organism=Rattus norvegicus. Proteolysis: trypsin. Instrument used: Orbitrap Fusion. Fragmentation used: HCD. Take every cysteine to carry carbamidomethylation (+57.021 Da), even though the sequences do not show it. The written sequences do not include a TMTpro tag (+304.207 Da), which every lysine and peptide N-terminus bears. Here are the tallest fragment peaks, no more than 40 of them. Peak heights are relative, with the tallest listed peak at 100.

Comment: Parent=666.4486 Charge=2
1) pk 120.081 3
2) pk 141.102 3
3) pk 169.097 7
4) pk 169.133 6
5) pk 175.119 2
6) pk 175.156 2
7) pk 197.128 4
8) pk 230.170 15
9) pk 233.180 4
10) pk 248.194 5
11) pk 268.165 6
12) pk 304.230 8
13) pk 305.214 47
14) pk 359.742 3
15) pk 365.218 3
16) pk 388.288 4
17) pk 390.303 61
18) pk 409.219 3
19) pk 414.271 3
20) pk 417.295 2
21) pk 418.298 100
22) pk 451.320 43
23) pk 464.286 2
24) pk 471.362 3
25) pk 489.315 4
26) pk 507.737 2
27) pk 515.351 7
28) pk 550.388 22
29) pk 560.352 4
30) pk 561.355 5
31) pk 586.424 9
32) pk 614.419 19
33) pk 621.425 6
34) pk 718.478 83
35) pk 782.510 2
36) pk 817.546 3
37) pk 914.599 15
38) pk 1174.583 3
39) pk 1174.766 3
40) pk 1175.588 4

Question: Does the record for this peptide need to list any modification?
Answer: Modifications to report: none.

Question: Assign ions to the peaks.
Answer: 451.320 y(1); 550.388 y(2); 621.425 y(3); 718.478 y(4); 359.742 y(4)++; 817.546 y(5); 914.599 y(6); 418.298 b(1); 515.351 b(2); 614.419 b(3); 782.510 b(5); 390.303 a(1); 586.424 a(3); 141.102 int. PA-CO; 169.097 int. PA; 169.133 int. PV-CO; 197.128 int. PV; 268.165 int. VPA; 365.218 int. PVPA; 464.286 int. PVPAV; 305.214 intact tag

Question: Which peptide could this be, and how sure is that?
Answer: {"LPVPAVK": "high"}

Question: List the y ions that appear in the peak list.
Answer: y1, y2, y3, y4, y5 and y6.